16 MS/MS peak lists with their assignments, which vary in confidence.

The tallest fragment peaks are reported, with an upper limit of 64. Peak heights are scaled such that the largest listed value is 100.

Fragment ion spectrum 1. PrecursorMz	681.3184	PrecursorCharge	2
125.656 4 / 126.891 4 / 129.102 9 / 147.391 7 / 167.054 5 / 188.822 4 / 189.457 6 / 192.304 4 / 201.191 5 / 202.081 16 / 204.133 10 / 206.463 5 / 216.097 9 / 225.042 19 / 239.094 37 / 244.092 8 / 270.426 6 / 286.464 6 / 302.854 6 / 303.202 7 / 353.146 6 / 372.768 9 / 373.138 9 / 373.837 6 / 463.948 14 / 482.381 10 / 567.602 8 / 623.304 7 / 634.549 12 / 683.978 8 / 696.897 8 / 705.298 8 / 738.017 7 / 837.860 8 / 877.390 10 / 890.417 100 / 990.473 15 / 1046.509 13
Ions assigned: 204.133 y2; 303.202 y3; 890.417 y9; 1046.509 y11; 202.081 b2; 129.102 y1-H2O; 244.092 int GDA
Suggested sequence: NSNGVGDAENTVGK [highly likely, 90%]

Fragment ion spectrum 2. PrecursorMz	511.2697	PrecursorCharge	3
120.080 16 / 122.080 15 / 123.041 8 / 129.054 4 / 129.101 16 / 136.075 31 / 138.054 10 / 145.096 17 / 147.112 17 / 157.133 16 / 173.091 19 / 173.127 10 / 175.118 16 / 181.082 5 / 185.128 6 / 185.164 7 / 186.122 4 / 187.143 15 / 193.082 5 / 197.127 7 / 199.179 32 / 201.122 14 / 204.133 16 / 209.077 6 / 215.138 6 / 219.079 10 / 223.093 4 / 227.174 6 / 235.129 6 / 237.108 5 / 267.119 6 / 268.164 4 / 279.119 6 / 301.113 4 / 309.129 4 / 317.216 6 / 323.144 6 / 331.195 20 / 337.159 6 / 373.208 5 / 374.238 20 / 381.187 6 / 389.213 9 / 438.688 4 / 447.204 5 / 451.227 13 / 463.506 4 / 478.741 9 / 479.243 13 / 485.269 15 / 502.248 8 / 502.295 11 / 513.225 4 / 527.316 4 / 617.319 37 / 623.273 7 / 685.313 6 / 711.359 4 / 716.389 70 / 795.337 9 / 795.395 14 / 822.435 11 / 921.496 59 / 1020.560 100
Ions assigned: 147.112 y1; 204.133 y2; 317.216 y3; 374.238 y4; 502.295 y5; 617.319 y6; 716.389 y7; 173.091 b2; 502.248 b5; 129.101 y1-H2O; 186.122 y2-H2O; 485.269 y5-NH3; 268.164 b3-H2O; 685.313 b7-H2O; 145.096 a2; 301.113 int DQG
Suggested sequence: TALTDNSIVDQGLGK [almost certain, 99%]

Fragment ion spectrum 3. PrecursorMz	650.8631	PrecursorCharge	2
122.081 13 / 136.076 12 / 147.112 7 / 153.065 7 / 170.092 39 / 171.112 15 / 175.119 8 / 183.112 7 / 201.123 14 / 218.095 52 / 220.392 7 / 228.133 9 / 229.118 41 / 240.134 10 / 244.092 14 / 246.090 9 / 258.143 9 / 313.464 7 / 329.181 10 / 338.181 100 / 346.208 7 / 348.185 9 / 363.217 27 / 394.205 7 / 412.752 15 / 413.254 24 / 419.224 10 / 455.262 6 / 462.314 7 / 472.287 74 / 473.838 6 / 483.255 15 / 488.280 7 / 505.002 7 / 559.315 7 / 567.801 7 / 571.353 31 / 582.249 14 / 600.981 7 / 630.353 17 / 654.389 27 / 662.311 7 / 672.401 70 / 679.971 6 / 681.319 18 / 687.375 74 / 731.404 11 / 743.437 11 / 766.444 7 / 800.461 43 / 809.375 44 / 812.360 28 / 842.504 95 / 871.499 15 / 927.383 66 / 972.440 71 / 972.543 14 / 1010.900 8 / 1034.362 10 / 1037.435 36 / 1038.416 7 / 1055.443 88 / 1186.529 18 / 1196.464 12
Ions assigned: 147.112 y1; 346.208 y3; 488.280 y5; 559.315 y6; 630.353 y7; 687.375 y8; 800.461 y9; 871.499 y10; 972.543 y11; 258.143 b3; 329.181 b4; 201.123 y2-NH3; 240.134 b3-H2O; 483.255 b6-H2O
Suggested sequence: ASVATALGAAAAQAK [highly likely, 95%]

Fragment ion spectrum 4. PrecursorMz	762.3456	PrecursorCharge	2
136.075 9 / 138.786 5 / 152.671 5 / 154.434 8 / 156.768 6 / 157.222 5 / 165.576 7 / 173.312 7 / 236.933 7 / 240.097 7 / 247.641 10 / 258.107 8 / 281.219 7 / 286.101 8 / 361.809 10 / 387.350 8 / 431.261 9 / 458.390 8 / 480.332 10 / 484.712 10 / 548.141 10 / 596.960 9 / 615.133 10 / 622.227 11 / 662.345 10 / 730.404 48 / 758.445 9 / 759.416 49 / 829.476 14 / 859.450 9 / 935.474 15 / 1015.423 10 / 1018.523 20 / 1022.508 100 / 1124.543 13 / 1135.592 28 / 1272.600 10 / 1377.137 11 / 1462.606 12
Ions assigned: 431.261 y4; 730.404 y7; 829.476 y8; 548.141 b5
Suggested sequence: DDDSDFVGLEANVK [highly likely, 90%]

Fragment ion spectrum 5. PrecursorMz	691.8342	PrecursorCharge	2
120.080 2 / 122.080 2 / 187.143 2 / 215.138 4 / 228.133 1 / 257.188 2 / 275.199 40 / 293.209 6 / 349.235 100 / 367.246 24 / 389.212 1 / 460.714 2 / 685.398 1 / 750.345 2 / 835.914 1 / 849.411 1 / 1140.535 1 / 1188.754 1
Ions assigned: 389.212 y4; 750.345 y7; 849.411 y8; 1140.535 y11; 215.138 a2; 120.080 immonium F
Suggested sequence: LEGSFVTEMGQGK [highly likely, 90%]

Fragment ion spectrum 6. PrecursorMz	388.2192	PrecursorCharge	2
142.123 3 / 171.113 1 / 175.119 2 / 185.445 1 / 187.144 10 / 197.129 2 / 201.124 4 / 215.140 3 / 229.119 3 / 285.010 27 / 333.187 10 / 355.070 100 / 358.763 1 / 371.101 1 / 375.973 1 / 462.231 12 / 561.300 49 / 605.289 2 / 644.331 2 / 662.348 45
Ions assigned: 175.119 y1; 333.187 y3; 462.231 y4; 561.300 y5; 662.348 y6; 215.140 b2; 644.331 y6-H2O; 197.129 b2-H2O; 187.144 a2; 201.124 int TV; 229.119 int VE
Suggested sequence: ITVEASR [almost certain, 99%]

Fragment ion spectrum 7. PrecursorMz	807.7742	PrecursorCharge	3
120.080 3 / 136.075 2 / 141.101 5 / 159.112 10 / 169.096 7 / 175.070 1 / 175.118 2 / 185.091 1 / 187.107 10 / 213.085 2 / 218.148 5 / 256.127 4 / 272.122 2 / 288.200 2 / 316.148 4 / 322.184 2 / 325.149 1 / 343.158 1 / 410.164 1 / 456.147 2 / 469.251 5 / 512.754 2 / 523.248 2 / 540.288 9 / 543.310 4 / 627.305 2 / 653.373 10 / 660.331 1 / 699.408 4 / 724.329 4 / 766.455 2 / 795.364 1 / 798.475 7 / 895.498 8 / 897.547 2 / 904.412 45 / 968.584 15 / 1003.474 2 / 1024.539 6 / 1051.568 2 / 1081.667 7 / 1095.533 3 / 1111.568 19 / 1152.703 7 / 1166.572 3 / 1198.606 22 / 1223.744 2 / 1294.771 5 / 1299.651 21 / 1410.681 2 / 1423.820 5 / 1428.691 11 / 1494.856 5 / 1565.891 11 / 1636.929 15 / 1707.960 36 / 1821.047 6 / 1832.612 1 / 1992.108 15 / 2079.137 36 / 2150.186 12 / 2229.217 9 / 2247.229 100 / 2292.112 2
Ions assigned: 218.148 y2; 543.310 y5; 699.408 y6; 798.475 y7; 897.547 y8; 968.584 y9; 1081.667 y10; 1152.703 y11; 1223.744 y12; 1294.771 y13; 1423.820 y14; 1494.856 y15; 1565.891 y16; 1636.929 y17; 1707.960 y18; 1821.047 y19; 1992.108 y21; 2079.137 y22; 2150.186 y23; 2247.229 y24; 175.070 b2; 272.122 b3; 343.158 b4; 2229.217 y24-H2O; 325.149 b4-H2O; 141.101 int PA-CO; 169.096 int PA; 185.091 int SP; 256.127 int SPA
Suggested sequence: SSPASGNLAAAAEAAALAVVRPVEAK [almost certain, 99%]

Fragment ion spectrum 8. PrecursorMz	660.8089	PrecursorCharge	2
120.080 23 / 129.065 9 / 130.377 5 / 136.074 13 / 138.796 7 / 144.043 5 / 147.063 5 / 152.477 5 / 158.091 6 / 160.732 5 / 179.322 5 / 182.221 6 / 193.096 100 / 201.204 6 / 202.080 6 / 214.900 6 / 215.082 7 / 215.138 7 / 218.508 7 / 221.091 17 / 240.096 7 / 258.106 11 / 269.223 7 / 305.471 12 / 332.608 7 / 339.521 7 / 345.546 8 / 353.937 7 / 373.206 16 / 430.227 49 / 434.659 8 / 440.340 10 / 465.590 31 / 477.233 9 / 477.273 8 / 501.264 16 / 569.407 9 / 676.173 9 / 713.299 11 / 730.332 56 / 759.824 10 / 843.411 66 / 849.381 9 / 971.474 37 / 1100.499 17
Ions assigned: 373.206 y3; 430.227 y4; 501.264 y5; 730.332 y7; 843.411 y8; 971.474 y9; 221.091 b2; 713.299 y7-NH3; 477.233 y9-H2O²⁺; 193.096 a2; 129.065 int AG; 240.096 int EQ-H2O; 258.106 int EQ; 136.074 immonium Y
Suggested sequence: GYEQLNDAGPEK [almost certain, 99%]

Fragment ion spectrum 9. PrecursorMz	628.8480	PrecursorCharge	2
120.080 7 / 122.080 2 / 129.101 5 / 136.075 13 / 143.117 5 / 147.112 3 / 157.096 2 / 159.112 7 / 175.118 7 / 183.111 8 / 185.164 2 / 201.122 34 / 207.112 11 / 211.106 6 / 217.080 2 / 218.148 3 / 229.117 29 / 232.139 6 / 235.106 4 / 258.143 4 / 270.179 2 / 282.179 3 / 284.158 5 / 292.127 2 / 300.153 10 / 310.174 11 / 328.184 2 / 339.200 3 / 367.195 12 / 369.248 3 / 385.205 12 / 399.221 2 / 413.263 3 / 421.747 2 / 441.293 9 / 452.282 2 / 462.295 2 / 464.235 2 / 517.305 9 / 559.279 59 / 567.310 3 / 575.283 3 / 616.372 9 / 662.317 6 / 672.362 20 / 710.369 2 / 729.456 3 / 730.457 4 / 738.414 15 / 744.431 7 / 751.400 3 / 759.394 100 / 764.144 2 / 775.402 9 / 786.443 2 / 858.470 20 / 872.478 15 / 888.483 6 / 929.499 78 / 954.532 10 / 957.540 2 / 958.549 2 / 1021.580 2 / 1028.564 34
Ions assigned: 175.118 y1; 232.139 y2; 559.279 y5; 672.362 y6; 759.394 y7; 872.478 y8; 929.499 y9; 1028.564 y10; 229.117 b2; 328.184 b3; 385.205 b4; 211.106 b2-H2O; 310.174 b3-H2O; 367.195 b4-H2O; 567.310 b6-H2O; 201.122 a2; 129.101 int VG-CO; 157.096 int VG; 258.143 int GIS; 270.179 int VGI; 369.248 int VVGI; 399.221 int SLPT
Suggested sequence: EVVGISLPTEGR [almost certain, 99%]

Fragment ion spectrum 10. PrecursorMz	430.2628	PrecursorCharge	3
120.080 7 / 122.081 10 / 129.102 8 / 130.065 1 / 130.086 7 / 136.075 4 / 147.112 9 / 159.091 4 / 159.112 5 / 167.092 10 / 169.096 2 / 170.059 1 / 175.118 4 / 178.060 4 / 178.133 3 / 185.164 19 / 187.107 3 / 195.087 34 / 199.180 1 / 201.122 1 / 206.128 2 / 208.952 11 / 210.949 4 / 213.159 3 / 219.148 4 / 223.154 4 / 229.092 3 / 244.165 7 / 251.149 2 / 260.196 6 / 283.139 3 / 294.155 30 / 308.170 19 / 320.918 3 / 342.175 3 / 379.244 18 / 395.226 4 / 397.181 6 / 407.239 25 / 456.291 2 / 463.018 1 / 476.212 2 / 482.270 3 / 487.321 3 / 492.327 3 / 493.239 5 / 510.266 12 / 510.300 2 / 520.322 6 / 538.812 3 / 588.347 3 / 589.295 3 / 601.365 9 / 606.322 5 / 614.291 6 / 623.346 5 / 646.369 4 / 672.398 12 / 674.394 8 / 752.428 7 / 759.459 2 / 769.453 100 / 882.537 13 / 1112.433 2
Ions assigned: 147.112 y1; 260.196 y2; 487.321 y4; 244.165 y4²⁺; 601.365 y5; 672.398 y6; 769.453 y7; 882.537 y8; 510.300 y9²⁺; 538.812 y10²⁺; 588.347 y11²⁺; 213.159 b2; 407.239 b4; 520.322 b5; 129.102 y1-H2O; 130.086 y1-NH3; 752.428 y7-NH3; 185.164 a2; 379.244 a4; 492.327 a5; 167.092 int GH-CO; 169.096 int PA; 195.087 int GH; 223.154 int HI-CO; 229.092 int NN; 251.149 int HI; 283.139 int PAN; 294.155 int VGH; 308.170 int GHI; 342.175 int NNL; 397.181 int PANN; 510.266 int PANNL; 623.346 int PANNLL
Suggested sequence: LVGHIPANNLLK [almost certain, 99%]

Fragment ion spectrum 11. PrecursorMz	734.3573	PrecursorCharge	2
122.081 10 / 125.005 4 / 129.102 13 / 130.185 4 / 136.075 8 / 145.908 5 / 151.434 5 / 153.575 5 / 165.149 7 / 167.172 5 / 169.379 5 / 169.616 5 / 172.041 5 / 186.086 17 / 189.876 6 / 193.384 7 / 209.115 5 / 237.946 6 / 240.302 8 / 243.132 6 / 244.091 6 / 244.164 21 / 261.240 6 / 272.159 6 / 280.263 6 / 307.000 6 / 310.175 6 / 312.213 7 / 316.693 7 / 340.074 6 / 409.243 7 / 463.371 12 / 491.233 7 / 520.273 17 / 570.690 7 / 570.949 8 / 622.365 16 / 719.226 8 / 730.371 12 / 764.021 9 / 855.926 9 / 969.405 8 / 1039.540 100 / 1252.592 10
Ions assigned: 310.175 y2; 409.243 y3; 1039.540 y8; 520.273 y8²⁺; 186.086 b3; 129.102 y1-H2O; 730.371 int PELYQV; 136.075 immonium Y
Suggested sequence: GGANEPELYQVYK [highly likely, 90%]

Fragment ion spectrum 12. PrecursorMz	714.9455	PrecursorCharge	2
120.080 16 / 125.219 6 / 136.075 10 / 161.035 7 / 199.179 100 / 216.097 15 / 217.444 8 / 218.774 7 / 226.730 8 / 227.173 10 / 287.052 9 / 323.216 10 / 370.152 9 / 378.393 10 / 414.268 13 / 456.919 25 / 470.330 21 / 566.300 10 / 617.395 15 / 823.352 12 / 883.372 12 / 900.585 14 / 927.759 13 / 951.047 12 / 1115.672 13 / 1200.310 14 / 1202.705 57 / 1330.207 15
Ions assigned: 470.330 y4; 617.395 y5; 900.585 y8; 1115.672 y11; 1202.705 y12; 227.173 b2; 199.179 a2; 216.097 int SGA; 120.080 immonium F
Suggested sequence: LISGASGIIFPIIK [highly likely, 90%]

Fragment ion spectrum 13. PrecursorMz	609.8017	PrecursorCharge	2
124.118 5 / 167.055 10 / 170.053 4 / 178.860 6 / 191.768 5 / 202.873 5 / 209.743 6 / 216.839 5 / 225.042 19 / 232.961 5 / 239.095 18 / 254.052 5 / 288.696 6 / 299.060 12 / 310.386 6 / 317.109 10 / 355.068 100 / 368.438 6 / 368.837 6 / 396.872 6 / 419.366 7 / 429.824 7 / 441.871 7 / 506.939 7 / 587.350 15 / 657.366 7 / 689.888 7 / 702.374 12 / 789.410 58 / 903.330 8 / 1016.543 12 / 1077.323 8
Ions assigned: 587.350 y5; 702.374 y6; 789.410 y7; 1016.543 y9; 317.109 b3
Suggested sequence: DSNLSDLEVAR [almost certain, 99%]

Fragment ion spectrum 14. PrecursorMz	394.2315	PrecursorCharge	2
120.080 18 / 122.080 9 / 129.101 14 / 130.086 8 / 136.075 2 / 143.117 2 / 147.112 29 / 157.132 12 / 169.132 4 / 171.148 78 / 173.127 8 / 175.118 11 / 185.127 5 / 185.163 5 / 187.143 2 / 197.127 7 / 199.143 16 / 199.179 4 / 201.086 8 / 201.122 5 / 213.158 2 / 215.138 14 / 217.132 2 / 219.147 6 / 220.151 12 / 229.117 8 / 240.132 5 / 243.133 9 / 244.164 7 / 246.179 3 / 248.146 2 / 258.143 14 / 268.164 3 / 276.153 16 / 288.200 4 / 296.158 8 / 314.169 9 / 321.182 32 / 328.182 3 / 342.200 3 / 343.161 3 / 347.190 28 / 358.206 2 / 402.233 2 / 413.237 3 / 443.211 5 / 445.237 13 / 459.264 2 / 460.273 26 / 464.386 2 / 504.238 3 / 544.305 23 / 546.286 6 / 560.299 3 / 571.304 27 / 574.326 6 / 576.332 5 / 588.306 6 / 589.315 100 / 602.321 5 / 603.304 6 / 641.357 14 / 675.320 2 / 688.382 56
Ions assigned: 147.112 y1; 276.153 y2; 347.190 y3; 460.273 y4; 589.315 y5; 688.382 y6; 199.143 b2; 328.182 b3; 129.101 y1-H2O; 130.086 y1-NH3; 258.143 y2-H2O; 571.304 y5-H2O; 171.148 a2; 157.132 int LA-CO; 185.127 int LA; 201.086 int AE; 201.122 int VE-CO; 215.138 int EL-CO; 229.117 int VE; 243.133 int EL; 296.158 int ELA-H2O; 314.169 int ELA; 342.200 int VEL; 413.237 int VELA; 443.211 int ELAE
Suggested sequence: VVELAEK [almost certain, 99%]

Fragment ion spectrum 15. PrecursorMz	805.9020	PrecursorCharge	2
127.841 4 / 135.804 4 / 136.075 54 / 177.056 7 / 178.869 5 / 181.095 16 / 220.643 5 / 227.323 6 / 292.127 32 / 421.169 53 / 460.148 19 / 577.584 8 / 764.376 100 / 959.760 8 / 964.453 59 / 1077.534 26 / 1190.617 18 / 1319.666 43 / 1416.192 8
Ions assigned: 764.376 y6; 964.453 y8; 1077.534 y9; 1190.617 y10; 1319.666 y11; 292.127 b2; 421.169 b3; 136.075 immonium Y
Suggested sequence: YQEIIAEPEYLDK [highly likely, 90%]

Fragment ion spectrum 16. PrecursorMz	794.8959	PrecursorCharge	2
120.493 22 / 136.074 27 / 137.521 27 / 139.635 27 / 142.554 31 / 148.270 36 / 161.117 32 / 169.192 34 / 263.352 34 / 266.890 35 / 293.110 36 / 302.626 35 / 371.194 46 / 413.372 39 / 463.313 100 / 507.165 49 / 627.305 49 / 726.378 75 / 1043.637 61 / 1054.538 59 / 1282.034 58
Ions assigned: 627.305 y6; 726.378 y7; 1054.538 y10; 136.074 immonium Y
Suggested sequence: EIYENTLVDGNPPK [about even, 60%]

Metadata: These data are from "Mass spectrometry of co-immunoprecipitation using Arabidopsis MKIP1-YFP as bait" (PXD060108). In terms of species, the sample is from Arabidopsis thaliana. Cleaved with trypsin. These spectra were measured on Q Exactive. Peaks come from MaxQuant's processed lists, in which most multiply charged fragments are given as 1+.